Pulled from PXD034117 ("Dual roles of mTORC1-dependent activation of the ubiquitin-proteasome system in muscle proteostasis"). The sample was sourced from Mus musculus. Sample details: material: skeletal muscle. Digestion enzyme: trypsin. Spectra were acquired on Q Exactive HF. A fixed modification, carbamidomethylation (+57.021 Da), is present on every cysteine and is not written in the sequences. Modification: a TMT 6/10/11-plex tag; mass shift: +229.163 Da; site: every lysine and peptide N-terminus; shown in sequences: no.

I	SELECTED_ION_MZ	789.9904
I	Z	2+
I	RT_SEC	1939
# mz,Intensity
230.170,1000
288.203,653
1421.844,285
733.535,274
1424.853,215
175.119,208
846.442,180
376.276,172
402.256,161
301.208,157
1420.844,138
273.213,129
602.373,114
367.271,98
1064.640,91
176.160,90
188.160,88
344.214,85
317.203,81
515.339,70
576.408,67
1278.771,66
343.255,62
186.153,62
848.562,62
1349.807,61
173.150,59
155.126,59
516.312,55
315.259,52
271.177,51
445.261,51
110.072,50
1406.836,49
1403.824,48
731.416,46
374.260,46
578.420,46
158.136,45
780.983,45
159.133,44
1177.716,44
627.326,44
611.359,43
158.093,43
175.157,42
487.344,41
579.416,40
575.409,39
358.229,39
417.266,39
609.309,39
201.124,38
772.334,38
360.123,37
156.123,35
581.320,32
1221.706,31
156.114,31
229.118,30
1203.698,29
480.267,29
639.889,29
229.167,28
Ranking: {"ATLSEDKK": 0.99}
Elemental formula: C61[13C]12H126N13[15N]3O21
Theoretical neutral mass: 1577.9597 Da
Backbone bonds with an ion: 7 of 7
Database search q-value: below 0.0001
Source protein: Complex I assembly factor ACAD9, mitochondrial (Acad9, Q8JZN5)
Protein positions: 200-207
Species: Mus musculus
Measured neutral mass: 1577.966 Da
Residues the ladder does not order: none
Peak annotations:
- 230.170: tag ion
- 733.535: y2
- 846.442: b6
- 376.276: y1
- 402.256: b2
- 301.208: b1
- 273.213: a1
- 602.373: b4
- 1064.640: y5
- 515.339: b3
- 1278.771: y7
- 848.562: y3
- 731.416: b5
- 374.260: a2
- 780.983: parent-18(2+)
- 1177.716: y6
- 487.344: a3
- 1203.698: b7
- 639.889: y7(2+)